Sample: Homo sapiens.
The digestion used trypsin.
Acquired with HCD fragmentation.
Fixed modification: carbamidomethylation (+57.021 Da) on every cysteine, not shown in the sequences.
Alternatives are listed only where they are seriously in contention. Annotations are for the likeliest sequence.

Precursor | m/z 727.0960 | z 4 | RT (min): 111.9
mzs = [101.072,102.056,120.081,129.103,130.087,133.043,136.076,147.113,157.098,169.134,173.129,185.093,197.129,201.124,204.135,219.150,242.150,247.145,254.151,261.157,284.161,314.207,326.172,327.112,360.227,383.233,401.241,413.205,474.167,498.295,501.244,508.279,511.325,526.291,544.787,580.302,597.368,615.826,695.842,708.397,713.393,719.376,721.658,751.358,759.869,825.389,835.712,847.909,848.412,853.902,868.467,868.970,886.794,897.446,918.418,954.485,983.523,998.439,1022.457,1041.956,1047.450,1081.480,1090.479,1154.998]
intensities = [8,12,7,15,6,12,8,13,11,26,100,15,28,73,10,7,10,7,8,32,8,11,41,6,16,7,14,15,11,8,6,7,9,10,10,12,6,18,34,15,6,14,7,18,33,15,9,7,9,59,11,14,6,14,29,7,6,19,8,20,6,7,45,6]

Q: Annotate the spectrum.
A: 101.072 is immonium Q, 102.056 is immonium E, 129.103 is y1-H2O, 130.087 is y1-NH3, 133.043 is immonium C(cam), 147.113 is y1, 157.098 is internal-VG, 169.134 is internal-PV-CO, 173.129 is a2, 185.093 is internal-SP, 197.129 is internal-PV, 201.124 is b2, 204.135 is y2, 261.157 is y3, 284.161 is internal-SPV, 314.207 is b3, 326.172 is internal-PVE, 360.227 is y4, 383.233 is b4-H2O, 401.241 is b4, 413.205 is internal-SPVE, 474.167 is internal-EPSC, 498.295 is b5, 544.787 is y10^2, 580.302 is y11^2, 597.368 is b6, 615.826 is y12^2, 695.842 is y13^2, 708.397 is b7-H2O, 751.358 is y14-NH3^2, 759.869 is y14^2, 825.389 is y15^2, 835.712 is y23^3, 853.902 is y16^2, 918.418 is y17^2, 998.439 is y18^2, 1041.956 is y19^2, 1081.480 is y20-H2O^2, 1090.479 is y20^2, 1154.998 is y21^2

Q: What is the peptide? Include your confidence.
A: TVLSPVEPSCEGMQCAAGQRCQVVGGK (99%)

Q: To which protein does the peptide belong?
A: IgGFc-binding protein (FCGBP, Q9Y6R7), residues 435 to 461.

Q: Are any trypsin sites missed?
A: Uncut after R20; total 1.

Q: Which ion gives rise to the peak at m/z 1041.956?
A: Ion y19^2 is the peak at m/z 1041.956: the last 19 residues (SCEGMQCAAGQRCQVVGGK), charge 2+.